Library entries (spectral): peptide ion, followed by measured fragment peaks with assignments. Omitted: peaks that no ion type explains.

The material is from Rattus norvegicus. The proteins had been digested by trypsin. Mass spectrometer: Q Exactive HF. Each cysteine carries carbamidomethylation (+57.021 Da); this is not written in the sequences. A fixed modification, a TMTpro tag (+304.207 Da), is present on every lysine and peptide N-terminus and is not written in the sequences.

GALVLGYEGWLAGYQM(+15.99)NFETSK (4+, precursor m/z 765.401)
• 120.081: 100 imm F
• 136.076: 71 imm Y
• 159.092: 50 imm W
• 305.215: 15 cleaved tag
• 451.320: 83 y1
• 538.352: 34 y2
• 546.360: 46 b3
• 639.400: 61 y3
• 645.422: 69 b4
• 758.511: 43 b5
• 768.443: 38 y4
• 815.532: 80 b6
• 915.510: 13 y5
• 1107.640: 18 b8
• 1164.660: 45 b9
Assignment confidence: near certain, 99%